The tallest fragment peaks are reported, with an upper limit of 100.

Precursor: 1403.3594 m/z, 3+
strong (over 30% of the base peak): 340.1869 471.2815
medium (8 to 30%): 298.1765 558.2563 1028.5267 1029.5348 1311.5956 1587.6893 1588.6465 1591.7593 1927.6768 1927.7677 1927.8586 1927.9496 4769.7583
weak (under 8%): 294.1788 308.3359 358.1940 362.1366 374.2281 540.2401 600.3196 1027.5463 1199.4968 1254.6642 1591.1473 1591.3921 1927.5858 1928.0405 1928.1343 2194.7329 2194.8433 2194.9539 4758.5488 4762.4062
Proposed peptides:
  TDGGDTWGVTHALFEKPDPEPVTLGVVTMEPVTMEPLEI 60%
Precursor neutral mass: 4207.056 Da
Fragment matches:
- 298.1765: int PVT
- 340.1869: int EPL
- 362.1366: int TME
- 374.2281: y3+
- 471.2815: y4+
- 558.2563: int PVTME
- 600.3196: y5+
- 1028.5267: y9+
- 1311.5956: b13+
- 1587.6893: b15+
- 1927.8586: b18+

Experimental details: organism=Sordaria macrospora. Recorded for this sample: strain: R19027 (wild type); genotype: wild type; genome: PRJNA391581; material: mycelium; time: 7 days; medium: BMM liquid medium; method: trypsin digestion, pH 8. The protease used was trypsin.